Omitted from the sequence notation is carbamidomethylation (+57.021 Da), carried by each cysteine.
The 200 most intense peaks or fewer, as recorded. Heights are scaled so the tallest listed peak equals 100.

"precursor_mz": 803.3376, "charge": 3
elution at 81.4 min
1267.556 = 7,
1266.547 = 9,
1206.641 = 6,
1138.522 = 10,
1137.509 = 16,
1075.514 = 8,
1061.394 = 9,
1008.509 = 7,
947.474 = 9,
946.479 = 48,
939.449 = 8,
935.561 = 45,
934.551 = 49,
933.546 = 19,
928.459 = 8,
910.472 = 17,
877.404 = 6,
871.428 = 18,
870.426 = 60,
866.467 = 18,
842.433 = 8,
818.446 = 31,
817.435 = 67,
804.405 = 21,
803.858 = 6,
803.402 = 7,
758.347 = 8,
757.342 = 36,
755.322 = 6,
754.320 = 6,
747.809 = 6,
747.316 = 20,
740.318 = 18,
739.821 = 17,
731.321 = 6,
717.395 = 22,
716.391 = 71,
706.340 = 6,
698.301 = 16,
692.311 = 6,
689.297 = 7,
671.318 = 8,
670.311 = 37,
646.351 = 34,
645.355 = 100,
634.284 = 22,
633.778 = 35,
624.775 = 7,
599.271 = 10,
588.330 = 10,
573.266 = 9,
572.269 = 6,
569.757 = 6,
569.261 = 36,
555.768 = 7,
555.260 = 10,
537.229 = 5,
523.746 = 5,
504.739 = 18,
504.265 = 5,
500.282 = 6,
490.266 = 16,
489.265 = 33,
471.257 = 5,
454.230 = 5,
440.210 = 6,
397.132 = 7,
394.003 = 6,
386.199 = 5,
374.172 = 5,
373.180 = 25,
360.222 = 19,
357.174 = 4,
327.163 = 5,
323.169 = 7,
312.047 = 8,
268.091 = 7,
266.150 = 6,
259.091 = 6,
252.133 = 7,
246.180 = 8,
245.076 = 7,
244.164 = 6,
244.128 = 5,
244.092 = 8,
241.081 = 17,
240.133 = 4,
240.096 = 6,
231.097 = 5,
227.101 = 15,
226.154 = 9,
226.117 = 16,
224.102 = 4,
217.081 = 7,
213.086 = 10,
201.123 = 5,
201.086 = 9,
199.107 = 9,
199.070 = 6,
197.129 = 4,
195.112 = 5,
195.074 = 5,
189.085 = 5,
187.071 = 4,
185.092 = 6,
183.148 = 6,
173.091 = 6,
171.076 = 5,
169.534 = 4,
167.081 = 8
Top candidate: SERPEASLS[+79.9663]S[+79.9663]EEETAGVENVK
Certainty: 99%
Chemical formula: C91H152N26O46P2
Calculated mass: 2406.9829 Da
Bond coverage: 15 of 20
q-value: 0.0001
Protein: Protein tyrosine phosphatase receptor type N2 (PTPRN2, F6UWH5)
Residues: 428-448
Observed mass: 2406.991 Da
Identified fragments:
* 246.180 = y2
* 360.222 = y3
* 489.265 = y4
* 588.330 = y5
* 645.355 = y6
* 716.391 = y7
* 817.435 = y8
* 946.479 = y9
* 1075.514 = y10
* 217.081 = b2
* 373.180 = b3
* 599.271 = b5
* 670.311 = b6
* 757.342 = b7
* 870.426 = b8
* 471.257 = y4-H2O
* 928.459 = y9-H2O
* 199.070 = b2-H2O
* 740.318 = b7-NH3
* 939.449 = b9-H3PO4
* 189.085 = a2
* 842.433 = a8
* 173.091 = int TA
* 199.107 = int PE-CO
* 201.086 = int EA
* 201.123 = int SL
* 213.086 = int ET-H2O
* 227.101 = int PE
* 231.097 = int ET
* 241.081 = int EE-H2O
* 244.092 = int EN
* 259.091 = int EE
* 357.174 = int AGVE
* 490.266 = y4 13C
* 671.318 = b6 13C
* 717.395 = y7 13C
* 758.347 = b7 13C
* 871.428 = b8 13C

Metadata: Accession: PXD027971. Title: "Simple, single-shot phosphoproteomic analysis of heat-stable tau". The study's record names Macaca mulatta and Rattus norvegicus. The sample: material: dorsolateral prefrontal cortex; time: 7 years of age; age group: young; extract: heat-stable fraction, TiO2 phosphopeptide enrichment. Digestion enzyme: trypsin. Which instrument? Q Exactive.